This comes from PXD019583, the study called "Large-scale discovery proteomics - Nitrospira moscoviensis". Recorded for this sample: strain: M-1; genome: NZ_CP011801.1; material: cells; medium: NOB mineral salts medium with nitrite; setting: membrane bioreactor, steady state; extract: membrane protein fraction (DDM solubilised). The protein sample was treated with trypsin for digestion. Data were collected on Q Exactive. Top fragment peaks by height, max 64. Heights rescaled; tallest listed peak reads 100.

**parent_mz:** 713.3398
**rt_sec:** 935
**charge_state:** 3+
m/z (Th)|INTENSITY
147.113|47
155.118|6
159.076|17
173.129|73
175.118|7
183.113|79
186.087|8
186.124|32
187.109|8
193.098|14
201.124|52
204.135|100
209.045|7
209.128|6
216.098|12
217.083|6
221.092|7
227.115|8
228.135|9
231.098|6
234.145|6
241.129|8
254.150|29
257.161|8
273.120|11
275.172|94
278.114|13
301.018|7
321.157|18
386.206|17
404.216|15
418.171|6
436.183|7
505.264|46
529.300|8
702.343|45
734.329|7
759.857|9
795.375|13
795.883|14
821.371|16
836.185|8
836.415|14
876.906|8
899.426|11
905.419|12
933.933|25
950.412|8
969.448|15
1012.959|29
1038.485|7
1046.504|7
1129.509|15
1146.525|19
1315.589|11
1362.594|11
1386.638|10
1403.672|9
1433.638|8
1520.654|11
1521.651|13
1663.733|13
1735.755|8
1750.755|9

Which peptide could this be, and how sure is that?
ISAGGYADTRPVESNDTEAGK
ID confidence: firm, 99%

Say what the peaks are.
147.11: y1, 204.14: y2, 275.17: y3, 404.22: y4, 505.26: y5, 734.33: y7, 821.37: y8, 950.41: y9, 1146.53: y11, 1403.67: y13, 702.34: y13++, 795.38: y15++, 876.91: y16++, 905.42: y17++, 933.93: y18++, 969.45: y19++, 1012.96: y20++, 201.12: b2, 386.21: b5, 759.86: b15++, 186.12: y2-H2O, 187.11: y2-NH3, 257.16: y3-H2O, 1129.51: y11-NH3, 183.11: b2-H2O, 254.15: b3-H2O, 173.13: a2, 159.08: int. SA, 186.09: int. AGG, 193.10: int. GY-CO, 216.10: int. SAG, 217.08: int. DT, 221.09: int. GY, 231.10: int. TE, 273.12: int. SAGG, 278.11: int. GGY, 795.88: y15++ iso1

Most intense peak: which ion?
m/z 204.135 is assigned as y2, that is, the last 2 residues (GK), charge 1+.

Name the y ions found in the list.
y1, y2, y3, y4, y5, y7, y8, y9, y11, y13, y15, y16, y17, y18, y19 and y20.